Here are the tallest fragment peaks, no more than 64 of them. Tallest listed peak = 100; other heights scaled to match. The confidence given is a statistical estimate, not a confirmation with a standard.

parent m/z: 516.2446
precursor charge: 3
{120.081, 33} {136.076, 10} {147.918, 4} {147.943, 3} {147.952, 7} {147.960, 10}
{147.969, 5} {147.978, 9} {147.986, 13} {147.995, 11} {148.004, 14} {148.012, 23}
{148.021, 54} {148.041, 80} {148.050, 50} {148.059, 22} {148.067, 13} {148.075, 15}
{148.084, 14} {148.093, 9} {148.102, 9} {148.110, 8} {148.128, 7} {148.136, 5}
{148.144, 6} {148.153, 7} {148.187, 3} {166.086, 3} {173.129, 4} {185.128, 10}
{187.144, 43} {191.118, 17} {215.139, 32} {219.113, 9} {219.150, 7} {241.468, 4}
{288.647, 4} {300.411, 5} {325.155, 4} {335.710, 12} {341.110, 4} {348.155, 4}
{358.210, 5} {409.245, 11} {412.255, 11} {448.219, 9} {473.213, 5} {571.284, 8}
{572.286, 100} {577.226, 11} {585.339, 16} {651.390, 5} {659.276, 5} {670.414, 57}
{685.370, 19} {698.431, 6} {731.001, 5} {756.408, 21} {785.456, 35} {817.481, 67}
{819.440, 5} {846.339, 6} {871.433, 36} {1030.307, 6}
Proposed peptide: AFENDVDALC[+57.0215]NLR[+10.0083], confident
Mods: carbamidomethylation on C10 and a heavy SILAC label on R13 | Monoisotopic mass: 1545.7121 Da | Mass error: -0.1 ppm | Backbone bonds with an ion: 9 of 12 | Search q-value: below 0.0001
Explained peaks:
- F immonium, 120.081
- y1, 185.128
- a2, 191.118
- b2, 219.113
- b3, 348.155
- y3, 412.255
- y4, 572.286
- b5, 577.226
- y5, 685.370
- y6, 756.408
- y7, 871.433

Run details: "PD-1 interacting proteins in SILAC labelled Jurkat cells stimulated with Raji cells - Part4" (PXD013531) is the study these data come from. The sample was sourced from Homo sapiens. Sample details: strain: Jurkat T cells with heavy-labelled Raji B cells; material: PD-1-OST affinity-purified complexes from cell lysate; extract: Strep-Tactin affinity purification. The enzyme used for digestion was trypsin. The instrument in this experiment was Orbitrap Fusion Lumos. Where isotope peaks gave a fragment's charge, it was converted to its singly charged m/z.